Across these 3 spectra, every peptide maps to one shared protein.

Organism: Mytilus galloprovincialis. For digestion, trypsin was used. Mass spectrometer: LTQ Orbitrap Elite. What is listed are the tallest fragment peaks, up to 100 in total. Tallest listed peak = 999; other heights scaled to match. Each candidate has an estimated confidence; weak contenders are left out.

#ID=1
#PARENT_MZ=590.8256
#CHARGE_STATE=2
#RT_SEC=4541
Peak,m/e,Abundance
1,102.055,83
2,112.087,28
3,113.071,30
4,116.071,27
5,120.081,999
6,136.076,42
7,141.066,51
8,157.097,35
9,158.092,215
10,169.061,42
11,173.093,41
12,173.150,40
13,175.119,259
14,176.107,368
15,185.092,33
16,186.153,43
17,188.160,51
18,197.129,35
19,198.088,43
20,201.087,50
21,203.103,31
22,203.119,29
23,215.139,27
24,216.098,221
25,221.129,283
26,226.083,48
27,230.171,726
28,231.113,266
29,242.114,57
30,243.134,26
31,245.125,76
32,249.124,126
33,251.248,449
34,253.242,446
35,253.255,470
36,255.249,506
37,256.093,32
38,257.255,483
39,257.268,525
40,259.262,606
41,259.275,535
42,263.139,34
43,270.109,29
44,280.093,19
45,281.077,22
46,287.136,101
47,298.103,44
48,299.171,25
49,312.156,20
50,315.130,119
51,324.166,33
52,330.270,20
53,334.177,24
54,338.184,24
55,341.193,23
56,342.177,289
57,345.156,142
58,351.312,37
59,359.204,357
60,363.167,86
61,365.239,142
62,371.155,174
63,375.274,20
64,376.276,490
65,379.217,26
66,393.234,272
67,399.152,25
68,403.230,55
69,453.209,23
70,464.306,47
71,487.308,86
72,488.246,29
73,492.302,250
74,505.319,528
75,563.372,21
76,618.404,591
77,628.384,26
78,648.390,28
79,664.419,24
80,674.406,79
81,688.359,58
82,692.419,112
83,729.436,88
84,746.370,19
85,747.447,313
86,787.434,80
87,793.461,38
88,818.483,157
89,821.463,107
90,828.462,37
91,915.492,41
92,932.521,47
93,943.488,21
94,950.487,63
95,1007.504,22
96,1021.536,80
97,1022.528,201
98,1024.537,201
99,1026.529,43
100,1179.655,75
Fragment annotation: {"y1": 376.276, "y2": 505.319, "y3": 618.404, "y4": 747.447, "y5": 818.483, "y6": 932.521, "b2": 249.124, "b3": 363.167, "y2-18": 487.308, "y4-18": 729.436, "y6-17": 915.492, "b2-18": 231.113, "b3-18": 345.156, "a2": 221.129, "internal TNA": 287.136, "internal NAE": 315.130, "imm. E": 102.055, "imm. F": 120.081, "whole tag": 230.171}
Shortlist:
1) FTNAELEK[TMT6plex] | 0.99

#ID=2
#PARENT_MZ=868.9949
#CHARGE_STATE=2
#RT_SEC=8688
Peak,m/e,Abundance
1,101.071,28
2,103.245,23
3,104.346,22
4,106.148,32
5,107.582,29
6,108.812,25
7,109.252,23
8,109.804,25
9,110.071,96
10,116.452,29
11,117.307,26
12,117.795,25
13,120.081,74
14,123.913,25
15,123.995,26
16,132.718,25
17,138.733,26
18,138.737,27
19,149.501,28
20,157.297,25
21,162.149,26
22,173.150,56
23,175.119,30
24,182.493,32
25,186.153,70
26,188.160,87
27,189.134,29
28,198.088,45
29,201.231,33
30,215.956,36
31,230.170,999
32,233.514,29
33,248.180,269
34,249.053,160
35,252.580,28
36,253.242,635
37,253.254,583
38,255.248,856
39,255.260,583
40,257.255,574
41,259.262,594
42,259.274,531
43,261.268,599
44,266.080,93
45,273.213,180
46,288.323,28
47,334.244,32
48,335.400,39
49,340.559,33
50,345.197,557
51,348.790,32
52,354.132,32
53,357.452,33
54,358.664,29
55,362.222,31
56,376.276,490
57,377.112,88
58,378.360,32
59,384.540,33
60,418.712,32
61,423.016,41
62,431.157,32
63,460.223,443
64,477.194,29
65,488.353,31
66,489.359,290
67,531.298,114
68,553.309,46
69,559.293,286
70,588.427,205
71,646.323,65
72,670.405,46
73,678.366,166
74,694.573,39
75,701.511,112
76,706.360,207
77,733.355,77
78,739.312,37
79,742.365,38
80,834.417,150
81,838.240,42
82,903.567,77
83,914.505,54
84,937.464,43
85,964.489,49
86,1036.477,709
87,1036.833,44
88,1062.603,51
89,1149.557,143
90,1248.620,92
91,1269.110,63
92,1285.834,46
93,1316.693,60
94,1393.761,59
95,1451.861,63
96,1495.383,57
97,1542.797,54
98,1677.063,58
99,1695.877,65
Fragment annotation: {"y1": 376.276, "y2": 489.359, "y3": 588.427, "y4": 701.511, "y6": 903.567, "b1": 345.197, "b2": 460.223, "b3": 559.293, "b4": 706.360, "b5": 834.417, "b7": 1036.477, "b8": 1149.557, "b9": 1248.620, "a3": 531.298, "a4": 678.366, "imm. Q": 101.071, "imm. F": 120.081, "whole tag": 230.170}
Shortlist:
1) [TMT6plex]-N[Deamidated]DVFQSDIVLK[TMT6plex] | 0.99

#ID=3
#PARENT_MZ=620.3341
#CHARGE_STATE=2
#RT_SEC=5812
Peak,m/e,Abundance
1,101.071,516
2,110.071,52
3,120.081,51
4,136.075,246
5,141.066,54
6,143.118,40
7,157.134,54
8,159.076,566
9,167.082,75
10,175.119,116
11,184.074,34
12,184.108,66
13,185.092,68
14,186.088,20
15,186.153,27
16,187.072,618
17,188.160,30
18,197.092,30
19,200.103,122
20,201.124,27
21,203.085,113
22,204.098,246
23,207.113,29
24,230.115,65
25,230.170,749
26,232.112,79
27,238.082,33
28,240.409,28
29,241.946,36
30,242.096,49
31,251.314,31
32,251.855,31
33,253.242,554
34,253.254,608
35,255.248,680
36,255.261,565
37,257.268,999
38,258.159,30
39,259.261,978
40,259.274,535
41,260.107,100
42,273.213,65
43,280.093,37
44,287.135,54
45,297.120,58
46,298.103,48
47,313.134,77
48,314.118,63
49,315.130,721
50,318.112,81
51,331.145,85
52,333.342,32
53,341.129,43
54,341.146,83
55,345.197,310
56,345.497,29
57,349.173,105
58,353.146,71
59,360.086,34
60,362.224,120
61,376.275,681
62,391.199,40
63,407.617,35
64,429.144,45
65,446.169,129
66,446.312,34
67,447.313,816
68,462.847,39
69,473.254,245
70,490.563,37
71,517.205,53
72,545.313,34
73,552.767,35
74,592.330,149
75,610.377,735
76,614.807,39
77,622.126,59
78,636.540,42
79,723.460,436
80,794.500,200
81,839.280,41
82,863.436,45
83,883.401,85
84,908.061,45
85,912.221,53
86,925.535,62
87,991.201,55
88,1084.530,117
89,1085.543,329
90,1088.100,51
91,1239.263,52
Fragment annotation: {"y1": 376.275, "y2": 447.313, "y3": 610.377, "y4": 723.460, "y5": 794.500, "y6": 925.535, "b2": 187.072, "b3": 315.130, "b4": 446.169, "b5": 517.205, "b3-18": 297.120, "b3-17": 298.103, "b4-17": 429.144, "a2": 159.076, "a3": 287.135, "internal AQM": 331.145, "imm. Q": 101.071, "imm. Y": 136.075, "whole tag": 230.170}
Shortlist:
1) DAQMALYAK[TMT6plex] | 0.99

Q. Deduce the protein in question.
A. NAD(P) transhydrogenase, mitochondrial (MGAL_10B079845, A0A8B6HSX3).

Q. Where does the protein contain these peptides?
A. FTNAELEK (96-103), NDVFQSDIVLK (112-122), DAQMALYAK (290-298).

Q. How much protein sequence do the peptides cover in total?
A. The peptides cover 28 of the 1068 residues, i.e. 3%.